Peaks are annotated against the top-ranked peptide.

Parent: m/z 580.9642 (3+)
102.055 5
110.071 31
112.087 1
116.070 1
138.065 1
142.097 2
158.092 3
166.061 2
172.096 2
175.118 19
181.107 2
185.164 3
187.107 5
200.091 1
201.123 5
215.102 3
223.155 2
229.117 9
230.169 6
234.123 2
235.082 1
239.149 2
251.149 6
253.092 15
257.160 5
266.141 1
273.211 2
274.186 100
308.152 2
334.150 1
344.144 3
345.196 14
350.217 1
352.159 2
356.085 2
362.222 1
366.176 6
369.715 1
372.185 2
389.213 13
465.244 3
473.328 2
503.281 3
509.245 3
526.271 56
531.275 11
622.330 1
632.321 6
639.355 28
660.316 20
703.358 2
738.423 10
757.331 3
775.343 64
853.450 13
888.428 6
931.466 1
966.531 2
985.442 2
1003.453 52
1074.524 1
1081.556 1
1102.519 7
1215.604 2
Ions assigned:
y1 175.118
y2 274.186
y3 389.213
y4 526.271
y5 639.355
y6 738.423
y6²⁺ 369.715
y7 853.450
y8 966.531
y9 1081.556
b1 345.196
b2 531.275
b3 660.316
b4 775.343
b5 888.428
b6 1003.453
b7 1102.519
b8 1215.604
y1-NH3 158.092
y2-NH3 257.160
y3-NH3 372.185
y4-NH3 509.245
y5-NH3 622.330
b4-H2O 757.331
b6-H2O 985.442
a2 503.281
a3 632.321
a7 1074.524
int. DV-CO 187.107
int. DL-CO 201.123
int. DV 215.102
int. LH-CO 223.155
int. DL 229.117
int. LH 251.149
int. HD 253.092
int. DLD 344.144
int. VLH 350.217
int. HDV 352.159
int. LHD 366.176
int. DVLH 465.244
Imm-E 102.055
Imm-H 110.071
Imm-R-NH3 112.087
tag ion 230.169
Match: [+229.1629]-DWEDLDVLHDVR
Chance of being right: 99%
Modified residues: a TMT 6/10/11-plex tag on the N-terminus
Formula: C74[13C]4H118N19[15N]O25
Precursor error: +1.5 ppm
Intensity explained: 94%
Bonds covered: 11 of 11
Protein match: Death domain-containing protein (NEMVEDRAFT_v1g215379, A7SPE5)
Taxon: Nematostella vectensis
Order not fixed by the main ion series: none

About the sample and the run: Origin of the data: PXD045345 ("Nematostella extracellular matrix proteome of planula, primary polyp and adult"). The sample was prepared from Nematostella vectensis. Sample details: material: decellularized mesoglea (extracellular matrix). The protease here was trypsin. The instrument in this experiment was Q Exactive.